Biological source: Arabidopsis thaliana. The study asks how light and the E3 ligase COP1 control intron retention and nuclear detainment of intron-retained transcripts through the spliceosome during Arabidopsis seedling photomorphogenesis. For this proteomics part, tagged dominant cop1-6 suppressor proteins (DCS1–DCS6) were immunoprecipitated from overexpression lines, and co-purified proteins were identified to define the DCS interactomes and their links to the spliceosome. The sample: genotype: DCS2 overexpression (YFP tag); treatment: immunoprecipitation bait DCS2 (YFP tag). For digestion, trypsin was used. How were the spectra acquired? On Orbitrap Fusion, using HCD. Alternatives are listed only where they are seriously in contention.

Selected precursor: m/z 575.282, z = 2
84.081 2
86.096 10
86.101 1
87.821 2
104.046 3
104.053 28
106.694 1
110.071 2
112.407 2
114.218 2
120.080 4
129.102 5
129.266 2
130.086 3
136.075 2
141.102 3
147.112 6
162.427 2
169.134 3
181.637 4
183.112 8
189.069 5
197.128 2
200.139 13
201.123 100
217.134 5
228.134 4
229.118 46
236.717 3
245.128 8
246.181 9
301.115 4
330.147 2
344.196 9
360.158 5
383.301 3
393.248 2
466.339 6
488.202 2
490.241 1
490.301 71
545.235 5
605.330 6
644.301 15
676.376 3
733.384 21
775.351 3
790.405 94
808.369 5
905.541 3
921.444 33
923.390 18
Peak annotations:
147.112 → y1 +K
246.181 → y2 +V
393.248 → y3 +F
490.301 → y4 +P
605.330 → y5 +D
733.384 → y7 +GA
790.405 → y8 +G
921.444 → y9 +M
229.118 → b2 +DL
360.158 → b3 +M
545.235 → b6 +GGA
129.102 → y1-H2O
130.086 → y1-NH3
201.123 → a2
189.069 → internal-MG
217.134 → internal-PF-CO
245.128 → internal-PF
301.115 → internal-GGAD
344.196 → internal-PFV
84.081 → imm(K-NH3)
86.096 → imm(L/I)
104.053 → imm(M)
120.080 → imm(F)
Peptide call: DLMGGADPFVK
Match confidence: 0.99
Mods: none
Chemical formula: C51H80N12O16S
Calculated mass: 1148.5536 Da
Bond coverage: 8 of 10
Observed mass: 1148.549 Da
Order not shown by the fragments: D1-L2, G5-A6